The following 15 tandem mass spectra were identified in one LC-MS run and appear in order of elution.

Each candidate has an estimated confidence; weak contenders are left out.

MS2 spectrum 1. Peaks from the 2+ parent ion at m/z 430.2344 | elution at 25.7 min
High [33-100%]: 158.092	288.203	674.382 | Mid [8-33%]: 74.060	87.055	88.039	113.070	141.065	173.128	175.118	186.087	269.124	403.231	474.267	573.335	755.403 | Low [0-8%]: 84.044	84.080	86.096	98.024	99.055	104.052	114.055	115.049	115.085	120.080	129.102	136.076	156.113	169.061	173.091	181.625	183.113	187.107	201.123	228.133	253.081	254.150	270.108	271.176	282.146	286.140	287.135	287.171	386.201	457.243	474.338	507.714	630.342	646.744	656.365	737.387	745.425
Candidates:
* NATVADLR (99%)
Elemental formula: C35H62N12O13; Bonds covered: 7 of 7
Explained peaks: 74.060 = immonium T, 86.096 = immonium L/I, 87.055 = a1, 88.039 = immonium D, 158.092 = a2, 169.061 = b2-17, 173.091 = int AT, 173.128 = int TV-28, 175.118 = y1, 183.113 = int TV-18, 186.087 = b2, 201.123 = int TV, 269.124 = b3-18, 270.108 = b3-17, 271.176 = y2-17, 286.140 = int VAD, 287.135 = b3, 287.171 = y5^2, 288.203 = y2, 386.201 = b4, 403.231 = y3, 457.243 = b5, 474.267 = y4, 573.335 = y5, 674.382 = y6, 745.425 = y7

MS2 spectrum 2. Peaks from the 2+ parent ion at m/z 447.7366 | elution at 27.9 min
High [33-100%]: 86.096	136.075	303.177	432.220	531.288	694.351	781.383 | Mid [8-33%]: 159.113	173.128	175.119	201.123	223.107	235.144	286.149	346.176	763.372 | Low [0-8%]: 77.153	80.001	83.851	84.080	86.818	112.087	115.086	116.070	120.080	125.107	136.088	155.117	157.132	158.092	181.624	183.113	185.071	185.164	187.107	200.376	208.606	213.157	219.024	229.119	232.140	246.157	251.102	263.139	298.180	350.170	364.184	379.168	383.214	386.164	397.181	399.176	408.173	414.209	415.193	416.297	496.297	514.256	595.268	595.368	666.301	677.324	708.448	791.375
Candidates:
* LSYVEGAR (99%)
Elemental formula: C39H63N11O13; Bonds covered: 7 of 7
Explained peaks: 86.096 = immonium L/I, 112.087 = immonium R-17, 136.075 = immonium Y, 158.092 = y1-17, 173.128 = a2, 175.119 = y1, 183.113 = b2-18, 201.123 = b2, 223.107 = int SY-28, 229.119 = int VE, 235.144 = int YV-28, 246.157 = y2, 251.102 = int SY, 263.139 = int YV, 286.149 = y3-17, 303.177 = y3, 346.176 = b3-18, 350.170 = int SYV, 364.184 = b3, 414.209 = y4-18, 415.193 = y4-17, 432.220 = y4, 531.288 = y5, 677.324 = y6-17, 694.351 = y6, 763.372 = y7-18, 781.383 = y7

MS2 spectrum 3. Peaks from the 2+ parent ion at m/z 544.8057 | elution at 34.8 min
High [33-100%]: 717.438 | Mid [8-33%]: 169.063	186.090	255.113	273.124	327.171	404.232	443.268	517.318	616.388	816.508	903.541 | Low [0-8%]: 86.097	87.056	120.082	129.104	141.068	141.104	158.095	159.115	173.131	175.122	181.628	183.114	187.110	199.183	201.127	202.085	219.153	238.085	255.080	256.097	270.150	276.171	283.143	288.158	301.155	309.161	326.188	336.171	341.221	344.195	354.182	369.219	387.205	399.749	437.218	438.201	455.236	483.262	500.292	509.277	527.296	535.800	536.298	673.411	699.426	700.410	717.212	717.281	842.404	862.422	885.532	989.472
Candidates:
* ANSVTVLQTR (99%)
Elemental formula: C45H81N15O16; Bonds covered: 8 of 9
Explained peaks: 86.097 = immonium L/I, 87.056 = immonium N, 158.095 = a2, 159.115 = int SV-28, 169.063 = b2-17, 173.131 = int VT-28, 175.122 = y1, 183.114 = int VT-18, 186.090 = b2, 187.110 = int SV, 201.127 = int VT, 202.085 = int NS, 255.113 = b3-18, 256.097 = b3-17, 270.150 = int SVT-18, 273.124 = b3, 276.171 = y2, 283.143 = int NSV-18, 288.158 = int SVT, 301.155 = int NSV, 354.182 = b4-18, 387.205 = y3-17, 399.749 = y7-18^2, 404.232 = y3, 443.268 = y8-18^2, 455.236 = b5-18, 500.292 = y4-17, 517.318 = y4, 536.298 = p-17^2, 616.388 = y5, 699.426 = y6-18, 700.410 = y6-17, 717.438 = y6, 816.508 = y7, 885.532 = y8-18, 903.541 = y8

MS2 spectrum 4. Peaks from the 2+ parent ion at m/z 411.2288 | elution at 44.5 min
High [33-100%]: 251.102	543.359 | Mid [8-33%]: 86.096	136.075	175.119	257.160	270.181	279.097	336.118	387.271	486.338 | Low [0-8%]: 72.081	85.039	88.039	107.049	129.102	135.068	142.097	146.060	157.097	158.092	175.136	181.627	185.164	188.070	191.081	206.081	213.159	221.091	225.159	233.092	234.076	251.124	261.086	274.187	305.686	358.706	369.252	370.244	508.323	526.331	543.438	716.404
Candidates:
* DYGVIVR (99%)
Elemental formula: C37H60N10O11; Bonds covered: 5 of 6; From protein: DExH-box ATP-dependent RNA helicase DExH12 (BRR2A, Q9SYP1)
Explained peaks: 72.081 = immonium V, 86.096 = immonium L/I, 88.039 = a1, 129.102 = int GV-28, 136.075 = immonium Y, 157.097 = int GV, 158.092 = y1-17, 175.119 = y1, 185.164 = int VI-28, 213.159 = int VI, 221.091 = int YG, 251.102 = a2, 257.160 = y2-17, 261.086 = b2-18, 270.181 = int GVI, 274.187 = y2, 279.097 = b2, 336.118 = b3, 369.252 = int GVIV, 370.244 = y3-17, 387.271 = y3, 486.338 = y4, 526.331 = y5-17, 543.359 = y5

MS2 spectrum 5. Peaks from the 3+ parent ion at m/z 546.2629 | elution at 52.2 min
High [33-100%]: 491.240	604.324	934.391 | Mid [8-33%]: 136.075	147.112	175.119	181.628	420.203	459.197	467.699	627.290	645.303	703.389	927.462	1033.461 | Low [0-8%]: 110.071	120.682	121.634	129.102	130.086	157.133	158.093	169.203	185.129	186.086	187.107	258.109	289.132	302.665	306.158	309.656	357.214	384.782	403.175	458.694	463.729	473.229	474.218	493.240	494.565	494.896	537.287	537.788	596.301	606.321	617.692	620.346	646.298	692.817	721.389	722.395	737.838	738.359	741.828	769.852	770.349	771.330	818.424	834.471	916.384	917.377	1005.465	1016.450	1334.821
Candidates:
* YGTHSVSSDVIANMR (99%)
Elemental formula: C68H109N21O24S; Bonds covered: 9 of 14
Explained peaks: 110.071 = immonium H, 136.075 = immonium Y, 157.133 = int IA-28, 158.093 = y1-17, 175.119 = y1, 185.129 = int IA, 186.086 = int AN, 187.107 = int SV, 289.132 = y2-17, 302.665 = y5^2, 306.158 = y2, 403.175 = y3-17, 420.203 = y3, 458.694 = b9-18^2, 459.197 = b4, 467.699 = b9^2, 473.229 = y4-18, 474.218 = y4-17, 491.240 = y4, 604.324 = y5, 627.290 = b6-18, 645.303 = b6, 703.389 = y6, 818.424 = y7, 916.384 = b9-18, 934.391 = b9, 1005.465 = a10, 1033.461 = b10

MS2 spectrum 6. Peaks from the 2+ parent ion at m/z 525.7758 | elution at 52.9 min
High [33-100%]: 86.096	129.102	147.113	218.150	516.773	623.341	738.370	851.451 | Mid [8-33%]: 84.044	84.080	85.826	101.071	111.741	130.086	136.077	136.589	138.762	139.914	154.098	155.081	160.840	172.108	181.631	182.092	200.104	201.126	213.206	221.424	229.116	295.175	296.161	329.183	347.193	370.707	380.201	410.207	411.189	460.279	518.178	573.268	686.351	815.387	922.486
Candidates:
* QALDYLEAK (99%)
Elemental formula: C47H75N11O16; Bonds covered: 8 of 8; From protein: DNA-directed RNA polymerase III subunit 2 (NRPC2, F4KD38)
Explained peaks: 84.044 = immonium E-18, 84.080 = immonium K-17, 86.096 = immonium L/I, 101.071 = a1, 129.102 = y1-18, 130.086 = y1-17, 136.077 = immonium Y, 147.113 = y1, 172.108 = a2, 182.092 = b2-18, 200.104 = b2, 201.126 = y2-17, 218.150 = y2, 229.116 = int LD, 295.175 = b3-18, 296.161 = b3-17, 329.183 = y3-18, 347.193 = y3, 410.207 = b4-18, 411.189 = b4-17, 460.279 = y4, 516.773 = p-18^2, 573.268 = b5-18, 623.341 = y5, 686.351 = b6-18, 738.370 = y6, 815.387 = b7-18, 851.451 = y7, 922.486 = y8

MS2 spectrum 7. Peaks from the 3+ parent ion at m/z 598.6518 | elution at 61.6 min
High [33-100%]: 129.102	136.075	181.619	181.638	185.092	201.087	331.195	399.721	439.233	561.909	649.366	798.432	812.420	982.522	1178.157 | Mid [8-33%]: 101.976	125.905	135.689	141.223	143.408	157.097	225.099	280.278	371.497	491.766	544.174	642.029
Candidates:
* SHLTPIYPSPLEQPSK (90%)
Elemental formula: C82H128N20O25; Bonds covered: 6 of 15
Explained peaks: 129.102 = y1-18, 136.075 = immonium Y, 157.097 = y3-18^2, 185.092 = int PS, 225.099 = b2, 331.195 = y3, 399.721 = y7^2, 439.233 = b4, 491.766 = y9^2, 649.366 = b6, 798.432 = y7, 812.420 = b7, 982.522 = y9

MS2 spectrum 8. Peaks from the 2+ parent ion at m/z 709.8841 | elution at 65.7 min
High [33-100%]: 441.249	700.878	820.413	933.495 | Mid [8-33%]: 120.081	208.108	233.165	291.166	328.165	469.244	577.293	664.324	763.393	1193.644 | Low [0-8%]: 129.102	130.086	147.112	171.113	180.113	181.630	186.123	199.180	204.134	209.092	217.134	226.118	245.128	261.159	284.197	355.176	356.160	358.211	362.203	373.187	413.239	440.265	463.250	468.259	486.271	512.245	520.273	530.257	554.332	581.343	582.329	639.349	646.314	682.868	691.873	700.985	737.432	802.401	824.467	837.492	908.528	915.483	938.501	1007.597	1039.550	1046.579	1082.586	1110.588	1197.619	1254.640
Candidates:
* QPFIIGVSGGTASGK (99%)
Elemental formula: C63H103N17O20; Bonds covered: 13 of 14
Explained peaks: 120.081 = immonium F, 129.102 = y1-18, 130.086 = y1-17, 147.112 = y1, 171.113 = int IG, 186.123 = y2-18, 204.134 = y2, 208.108 = b2-18, 209.092 = b2-17, 217.134 = int PF-28, 226.118 = b2, 233.165 = int FI-28, 245.128 = int PF, 261.159 = int FI, 284.197 = int IIG, 291.166 = y3, 355.176 = b3-18, 356.160 = b3-17, 358.211 = int PFI, 362.203 = y4, 373.187 = b3, 463.250 = y5, 468.259 = b4-18, 469.244 = b4-17, 486.271 = b4, 520.273 = y6, 577.293 = y7, 581.343 = b5-18, 582.329 = b5-17, 639.349 = b6-17, 646.314 = y8-18, 664.324 = y8, 700.878 = p-18^2, 737.432 = b7-18, 763.393 = y9, 802.401 = y10-18, 820.413 = y10, 824.467 = b8-18, 915.483 = y11-18, 933.495 = y11, 938.501 = b10-18, 1039.550 = b11-18, 1046.579 = y12, 1110.588 = b12-18, 1193.644 = y13, 1197.619 = b13-18, 1254.640 = b14-18

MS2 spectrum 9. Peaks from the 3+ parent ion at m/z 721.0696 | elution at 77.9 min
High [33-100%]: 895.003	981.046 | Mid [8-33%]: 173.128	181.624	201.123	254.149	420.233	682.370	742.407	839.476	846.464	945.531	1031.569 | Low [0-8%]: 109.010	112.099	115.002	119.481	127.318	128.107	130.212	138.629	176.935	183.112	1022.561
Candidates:
* VTATPNSLRPITAPPLVEER (90%)
Elemental formula: C95H161N27O30; Bonds covered: 7 of 19
Explained peaks: 173.128 = a2, 183.112 = b2-18, 201.123 = b2, 254.149 = b3-18, 420.233 = y7^2, 742.407 = y6, 839.476 = y7, 846.464 = y15^2, 895.003 = y16^2, 945.531 = y17^2, 981.046 = y18^2, 1022.561 = y19-18^2, 1031.569 = y19^2

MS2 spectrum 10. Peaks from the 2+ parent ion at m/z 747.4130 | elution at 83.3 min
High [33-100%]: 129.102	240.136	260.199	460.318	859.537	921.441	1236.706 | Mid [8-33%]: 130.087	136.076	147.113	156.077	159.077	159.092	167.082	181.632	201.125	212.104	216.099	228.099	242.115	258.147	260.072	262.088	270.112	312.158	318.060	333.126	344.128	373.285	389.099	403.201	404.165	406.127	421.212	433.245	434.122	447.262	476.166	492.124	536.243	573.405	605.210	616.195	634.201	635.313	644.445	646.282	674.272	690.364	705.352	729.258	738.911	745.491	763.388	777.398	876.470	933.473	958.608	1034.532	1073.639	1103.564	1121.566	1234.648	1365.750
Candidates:
* KEYDVNTAISLLK (99%)
Elemental formula: C67H112N16O22; Bonds covered: 12 of 12
Explained peaks: 129.102 = y1-18, 130.087 = y1-17, 136.076 = immonium Y, 147.113 = y1, 201.125 = int IS, 216.099 = int NT, 240.136 = b2-18, 258.147 = b2, 260.199 = y2, 373.285 = y3, 403.201 = b3-18, 421.212 = b3, 460.318 = y4, 536.243 = b4, 573.405 = y5, 635.313 = b5, 644.445 = y6, 738.911 = p-17^2, 745.491 = y7, 859.537 = y8, 921.441 = b8, 958.608 = y9, 1034.532 = b9, 1073.639 = y10, 1103.564 = b10-18, 1121.566 = b10, 1234.648 = b11, 1236.706 = y11, 1365.750 = y12

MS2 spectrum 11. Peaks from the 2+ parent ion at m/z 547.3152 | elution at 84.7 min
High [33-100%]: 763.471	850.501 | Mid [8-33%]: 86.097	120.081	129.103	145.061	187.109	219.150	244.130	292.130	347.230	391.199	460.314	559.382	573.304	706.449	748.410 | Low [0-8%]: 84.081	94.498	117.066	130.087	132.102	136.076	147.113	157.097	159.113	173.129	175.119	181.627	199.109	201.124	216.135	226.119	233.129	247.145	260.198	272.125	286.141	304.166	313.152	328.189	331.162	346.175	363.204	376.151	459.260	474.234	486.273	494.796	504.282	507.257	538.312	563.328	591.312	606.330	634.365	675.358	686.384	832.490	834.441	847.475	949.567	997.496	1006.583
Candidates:
* SGVSGFVISLK (99%)
Elemental formula: C50H84N12O15; Bonds covered: 9 of 10
Explained peaks: 84.081 = immonium K-17, 86.097 = immonium L/I, 117.066 = a2, 120.081 = immonium F, 129.103 = y1-18, 130.087 = y1-17, 145.061 = b2, 147.113 = y1, 157.097 = int GV, 159.113 = int VS-28, 173.129 = int IS-28, 187.109 = int VS, 201.124 = int IS, 216.135 = a3, 219.150 = int FV-28, 226.119 = b3-18, 244.130 = b3, 247.145 = int FV, 260.198 = y2, 292.130 = int SGF, 304.166 = int GFV, 313.152 = b4-18, 331.162 = b4, 347.230 = y3, 391.199 = int VSGF, 460.314 = y4, 494.796 = y10-18^2, 538.312 = p-18^2, 559.382 = y5, 706.449 = y6, 763.471 = y7, 832.490 = y8-18, 834.441 = b9, 850.501 = y8, 949.567 = y9

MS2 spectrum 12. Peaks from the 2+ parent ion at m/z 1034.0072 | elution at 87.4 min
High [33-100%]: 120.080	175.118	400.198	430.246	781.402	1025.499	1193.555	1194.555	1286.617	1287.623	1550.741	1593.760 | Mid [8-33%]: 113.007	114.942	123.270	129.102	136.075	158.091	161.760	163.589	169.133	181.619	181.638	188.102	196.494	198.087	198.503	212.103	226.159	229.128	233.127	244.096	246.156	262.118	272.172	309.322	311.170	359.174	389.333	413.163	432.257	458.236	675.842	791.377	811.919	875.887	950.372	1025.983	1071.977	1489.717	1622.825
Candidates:
* FGGPVPYRPAEDMAFSVAR (90%)
Elemental formula: C94H139N25O26S; Bonds covered: 8 of 18
Explained peaks: 120.080 = immonium F, 136.075 = immonium Y, 158.091 = y1-17, 175.118 = y1, 212.103 = int GGP, 229.128 = y2-17, 246.156 = y2, 262.118 = b3, 311.170 = int GGPV, 359.174 = b4, 413.163 = int PAED, 430.246 = a5, 432.257 = y4, 458.236 = b5, 781.402 = y7, 1025.499 = p-17^2, 1193.555 = y11, 1194.555 = y11 13C, 1286.617 = b12

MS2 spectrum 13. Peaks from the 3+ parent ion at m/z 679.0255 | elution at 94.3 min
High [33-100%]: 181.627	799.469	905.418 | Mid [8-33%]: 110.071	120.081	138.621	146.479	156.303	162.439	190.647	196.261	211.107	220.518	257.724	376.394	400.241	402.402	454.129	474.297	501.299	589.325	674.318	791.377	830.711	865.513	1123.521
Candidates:
* KGSGMSSGVNFAIPIDTVVR (90%)
Elemental formula: C88H147N25O28S; Bonds covered: 6 of 19
Explained peaks: 120.081 = immonium F, 400.241 = y7^2, 474.297 = y4, 589.325 = y5, 791.377 = b9, 799.469 = y7, 905.418 = b10, 1123.521 = b12

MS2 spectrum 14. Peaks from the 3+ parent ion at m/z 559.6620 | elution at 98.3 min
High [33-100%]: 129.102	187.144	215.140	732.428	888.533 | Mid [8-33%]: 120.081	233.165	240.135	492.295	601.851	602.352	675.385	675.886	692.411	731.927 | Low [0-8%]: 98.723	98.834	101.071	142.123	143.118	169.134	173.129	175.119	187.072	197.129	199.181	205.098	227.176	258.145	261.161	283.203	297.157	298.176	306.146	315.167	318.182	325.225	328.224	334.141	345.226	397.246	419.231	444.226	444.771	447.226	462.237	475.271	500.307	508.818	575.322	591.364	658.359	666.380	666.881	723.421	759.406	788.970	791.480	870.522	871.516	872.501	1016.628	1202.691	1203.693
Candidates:
* TLLFGEKPVTVFGIR (99%)
Elemental formula: C80H129N19O20; Bonds covered: 11 of 14
Explained peaks: 120.081 = immonium F, 175.119 = y1, 187.072 = int GE, 187.144 = a2, 197.129 = b2-18, 199.181 = int LL-28, 205.098 = int FG, 215.140 = b2, 227.176 = int LL, 233.165 = int LF-28, 240.135 = int EK-18, 258.145 = int EK, 261.161 = int LF, 297.157 = int GEK-18, 298.176 = int PVT, 315.167 = int GEK, 318.182 = int LFG, 325.225 = int KPV, 328.224 = b3, 334.141 = int FGE, 345.226 = y3, 397.246 = int PVTV, 444.771 = y8^2, 447.226 = int LFGE, 462.237 = int FGEK, 475.271 = y4-17, 492.295 = y4, 500.307 = y9-17^2, 508.818 = y9^2, 591.364 = y5, 601.851 = y11^2, 602.352 = y11^2 13C, 666.380 = y12-18^2, 666.881 = b12^2, 675.385 = y12^2, 675.886 = y12^2 13C, 692.411 = y6, 731.927 = y13^2, 791.480 = y7, 870.522 = y8-18, 888.533 = y8, 1016.628 = y9, 1202.691 = y11, 1203.693 = y11 13C

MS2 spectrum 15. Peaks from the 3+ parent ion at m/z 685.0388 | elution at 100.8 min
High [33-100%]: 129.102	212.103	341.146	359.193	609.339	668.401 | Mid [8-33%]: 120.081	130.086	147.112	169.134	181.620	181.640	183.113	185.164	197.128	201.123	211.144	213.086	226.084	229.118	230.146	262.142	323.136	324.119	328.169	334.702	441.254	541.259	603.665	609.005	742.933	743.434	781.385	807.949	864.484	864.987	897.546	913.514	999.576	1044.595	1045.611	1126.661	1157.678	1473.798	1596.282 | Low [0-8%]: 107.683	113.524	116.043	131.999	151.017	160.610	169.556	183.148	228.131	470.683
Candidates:
* LDPNEPVMLFTKPLVPDK (99%)
Elemental formula: C95H153N21O27S; Bonds covered: 10 of 17
Explained peaks: 120.081 = immonium F, 129.102 = y1-18, 130.086 = y1-17, 147.112 = y1, 201.123 = a2, 229.118 = b2, 262.142 = y2, 323.136 = int PNE-18, 328.169 = int PVM, 334.702 = y6^2, 341.146 = int PNE, 359.193 = y3, 441.254 = int PVML, 609.005 = y16^3, 609.339 = y16^3 13C, 668.401 = y6, 742.933 = y13^2, 743.434 = y13^2 13C, 864.484 = y15^2, 864.987 = y15^2 13C, 897.546 = y8, 1044.595 = y9, 1157.678 = y10

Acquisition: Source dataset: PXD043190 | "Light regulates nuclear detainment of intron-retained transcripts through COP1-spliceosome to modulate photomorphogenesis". Taxonomy: Arabidopsis thaliana. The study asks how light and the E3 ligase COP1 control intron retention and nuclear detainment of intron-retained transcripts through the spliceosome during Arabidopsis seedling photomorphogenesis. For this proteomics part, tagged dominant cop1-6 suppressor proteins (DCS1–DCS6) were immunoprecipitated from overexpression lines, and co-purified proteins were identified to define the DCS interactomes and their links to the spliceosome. Sample details: genotype: DCS3 overexpression (HA tag); treatment: immunoprecipitation bait DCS3 (HA tag). Digest: trypsin. The peptide ions were fragmented by HCD; the mass spectrometer was Orbitrap Fusion.